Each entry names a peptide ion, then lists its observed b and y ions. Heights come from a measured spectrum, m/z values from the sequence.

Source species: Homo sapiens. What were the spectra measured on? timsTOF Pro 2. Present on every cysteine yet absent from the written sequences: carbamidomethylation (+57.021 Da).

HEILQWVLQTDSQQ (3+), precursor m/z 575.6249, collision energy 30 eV
```text
- 380.193 (991) = b3
- 493.277 (520) = b4
- 621.336 (726) = b5
- 807.415 (999) = b6
- 819.384 (636) = y7
- 906.483 (421) = b7
- 918.453 (636) = y8
- 1019.567 (966) = b8
```

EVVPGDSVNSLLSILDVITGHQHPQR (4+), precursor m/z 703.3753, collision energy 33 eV
```text
- 229.118 (754) = b2
- 328.187 (529) = b3
- 400.230 (304) = y3
- 480.742 (615) = y8++
- 537.284 (390) = y9++
- 537.289 (681) = y4
- 586.818 (748) = y10++
- 644.331 (913) = y11++
- 665.348 (695) = y5
- 684.320 (999) = b7
- 700.873 (417) = y12++
- 757.415 (622) = y13++
- 800.931 (648) = y14++
- 802.407 (609) = y6
- 857.473 (562) = y15++
- 859.428 (357) = y7
- 914.015 (807) = y16++
- 957.531 (873) = y17++
- 960.476 (331) = y8
- 1073.560 (800) = y9
- 1097.547 (615) = b11
- 1400.739 (304) = y12
```

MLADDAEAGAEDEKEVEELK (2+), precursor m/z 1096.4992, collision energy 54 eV
```text
- 316.169 (180) = b3
- 518.282 (199) = y4
- 546.223 (999) = b5
- 617.260 (337) = b6
- 746.303 (337) = b7
- 746.393 (360) = y6
- 817.340 (142) = b8
- 874.488 (360) = y7
- 945.398 (34) = b10
- 1003.531 (188) = y8
- 1118.558 (479) = y9
- 1189.468 (38) = b12
- 1247.600 (302) = y10
- 1318.637 (199) = y11
- 1375.659 (268) = y12
- 1446.696 (471) = y13
- 1575.738 (241) = y14
```

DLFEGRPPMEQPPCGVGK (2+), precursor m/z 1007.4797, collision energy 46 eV
```text
- 303.203 (63) = y3
- 360.224 (345) = y4
- 617.308 (429) = y6
- 714.360 (999) = y7
- 718.352 (682) = b6
- 842.419 (697) = y8
- 1300.599 (908) = b11
```

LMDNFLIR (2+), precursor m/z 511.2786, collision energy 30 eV
```text
- 245.132 (201) = b2
- 288.203 (65) = y2
- 401.287 (135) = y3
- 474.202 (266) = b4
- 548.355 (298) = y4
- 662.398 (430) = y5
- 734.354 (109) = b6
- 777.425 (999) = y6
- 908.466 (269) = y7
```

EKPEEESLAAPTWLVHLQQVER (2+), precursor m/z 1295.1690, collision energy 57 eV
```text
- 403.230 (999) = y3
- 531.289 (732) = y4
- 659.347 (568) = y5
- 772.431 (956) = y6
- 909.490 (448) = y7
- 1013.479 (534) = b9
- 1084.516 (500) = b10
- 1505.822 (568) = y12
```

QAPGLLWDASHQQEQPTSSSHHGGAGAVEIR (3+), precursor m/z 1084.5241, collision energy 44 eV
```text
- 288.203 (531) = y2
- 483.759 (999) = y10++
- 772.431 (297) = y8
- 781.887 (765) = y16++
- 829.453 (280) = y9
- 966.512 (342) = y10
- 1038.496 (348) = y20++
- 1039.521 (622) = b10
- 1103.570 (348) = y11
- 1107.026 (131) = y21++
- 1243.574 (445) = y24++
- 1277.635 (537) = y13
- 1336.613 (417) = y25++
```

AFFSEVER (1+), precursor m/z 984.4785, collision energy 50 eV
```text
- 304.162 (597) = y2
- 403.230 (999) = y3
- 532.273 (661) = y4
- 619.305 (779) = y5
- 681.324 (292) = b6
- 766.373 (396) = y6
```

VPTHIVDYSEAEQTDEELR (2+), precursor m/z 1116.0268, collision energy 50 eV
```text
- 546.288 (622) = y4
- 548.319 (777) = b5
- 647.388 (325) = b6
- 661.315 (999) = y5
- 762.414 (588) = b7
- 890.421 (251) = y7
- 1012.510 (348) = b9
- 1219.544 (508) = y10
```

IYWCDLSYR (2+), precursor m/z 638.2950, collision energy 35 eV
```text
- 277.155 (735) = b2
- 338.182 (666) = y2
- 425.214 (581) = y3
- 538.298 (687) = y4
- 653.325 (470) = y5
- 813.356 (439) = y6
- 851.376 (243) = b6
- 999.435 (999) = y7
- 1162.499 (307) = y8
```